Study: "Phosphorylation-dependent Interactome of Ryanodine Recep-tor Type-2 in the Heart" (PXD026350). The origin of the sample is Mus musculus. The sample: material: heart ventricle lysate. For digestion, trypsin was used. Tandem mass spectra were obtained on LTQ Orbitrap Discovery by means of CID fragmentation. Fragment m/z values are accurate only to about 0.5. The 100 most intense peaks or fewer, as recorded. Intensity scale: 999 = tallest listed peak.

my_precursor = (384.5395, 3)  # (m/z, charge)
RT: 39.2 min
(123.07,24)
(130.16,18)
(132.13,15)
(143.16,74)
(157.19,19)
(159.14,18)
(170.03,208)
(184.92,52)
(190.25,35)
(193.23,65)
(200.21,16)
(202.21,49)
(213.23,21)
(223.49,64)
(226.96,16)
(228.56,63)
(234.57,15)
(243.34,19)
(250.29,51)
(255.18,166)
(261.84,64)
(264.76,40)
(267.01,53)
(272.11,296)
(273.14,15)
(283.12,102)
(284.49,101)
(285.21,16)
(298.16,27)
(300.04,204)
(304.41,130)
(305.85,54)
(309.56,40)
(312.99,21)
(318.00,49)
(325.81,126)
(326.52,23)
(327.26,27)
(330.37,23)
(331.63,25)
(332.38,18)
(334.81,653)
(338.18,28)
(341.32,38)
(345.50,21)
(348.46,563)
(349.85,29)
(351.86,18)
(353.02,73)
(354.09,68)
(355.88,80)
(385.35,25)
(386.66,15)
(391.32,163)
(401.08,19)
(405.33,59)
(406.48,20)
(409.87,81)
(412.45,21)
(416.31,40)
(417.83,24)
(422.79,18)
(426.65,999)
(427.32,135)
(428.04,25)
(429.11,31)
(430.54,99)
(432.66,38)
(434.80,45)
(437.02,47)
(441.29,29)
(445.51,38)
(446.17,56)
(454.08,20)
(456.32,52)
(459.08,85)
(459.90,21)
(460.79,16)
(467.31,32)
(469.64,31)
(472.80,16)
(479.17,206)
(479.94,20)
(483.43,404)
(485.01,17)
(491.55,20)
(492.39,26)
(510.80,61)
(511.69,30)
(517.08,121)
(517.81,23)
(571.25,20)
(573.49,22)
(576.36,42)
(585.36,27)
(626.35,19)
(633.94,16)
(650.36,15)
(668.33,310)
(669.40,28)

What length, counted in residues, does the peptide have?
Number of residues: 9.

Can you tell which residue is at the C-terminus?
Arginine [R].

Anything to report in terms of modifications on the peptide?
Yes, it is modified: carbamidomethylation on H7.

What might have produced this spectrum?
WLAIPDH(+57.02)SR
P(correct): 0.85
Other candidates: none in contention

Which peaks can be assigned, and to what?
272.11,a2
300.04,b2
325.81,y5-H2O++
334.81,y5++
348.46,b6++
391.32,y6++
426.65,y7++
456.32,y3
483.43,y8++
571.25,y4
668.33,y5
669.40,y5 iso1

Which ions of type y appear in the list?
y3, y4, y5, y6, y7 and y8.

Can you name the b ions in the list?
b2 and b6.